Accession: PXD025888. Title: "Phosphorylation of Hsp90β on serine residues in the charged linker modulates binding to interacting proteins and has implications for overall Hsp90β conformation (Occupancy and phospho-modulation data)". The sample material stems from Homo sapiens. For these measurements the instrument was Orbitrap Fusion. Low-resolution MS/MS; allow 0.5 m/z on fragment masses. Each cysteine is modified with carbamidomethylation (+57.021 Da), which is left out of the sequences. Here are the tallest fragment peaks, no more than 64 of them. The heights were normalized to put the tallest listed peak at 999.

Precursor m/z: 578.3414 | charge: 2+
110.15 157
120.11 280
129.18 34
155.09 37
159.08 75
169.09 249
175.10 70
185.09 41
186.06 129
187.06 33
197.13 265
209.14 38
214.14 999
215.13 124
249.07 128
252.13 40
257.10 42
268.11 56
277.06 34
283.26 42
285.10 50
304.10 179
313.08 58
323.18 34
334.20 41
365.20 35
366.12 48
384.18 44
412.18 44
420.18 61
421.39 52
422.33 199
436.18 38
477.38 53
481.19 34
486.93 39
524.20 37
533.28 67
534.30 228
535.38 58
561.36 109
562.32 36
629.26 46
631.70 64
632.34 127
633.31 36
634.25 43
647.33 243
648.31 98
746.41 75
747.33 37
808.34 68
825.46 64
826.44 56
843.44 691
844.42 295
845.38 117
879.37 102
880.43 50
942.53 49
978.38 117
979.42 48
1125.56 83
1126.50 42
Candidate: VNVPVIGGHAGK(+8)
Assignment confidence: 99%
Modified residues: a heavy SILAC label on K12
Molecular formula: C45[13C]6H86N14[15N]2O14
Monoisotopic mass: 1154.6651 Da
Error: +2.7 ppm
Explained intensity: 56%
Cleavages seen: 9 of 11
From protein: Malate dehydrogenase, mitochondrial (MDH2, P40926)
Protein positions: 192-203
Species: Homo sapiens
Explained peaks: 110.15 is imm H, 155.09 is y(1), 186.06 is a(2), 197.13 is b(2)-NH3, 214.14 is b(2), 283.26 is y(3), 285.10 is a(3), 313.08 is b(3), 420.18 is y(4), 422.33 is y(9)++, 477.38 is y(5), 534.30 is y(6), 535.38 is y(6) iso1, 647.33 is y(7), 648.31 is y(7) iso1, 746.41 is y(8), 747.33 is y(8) iso1, 825.46 is y(9)-H2O, 843.44 is y(9), 844.42 is y(9) iso1, 942.53 is y(10)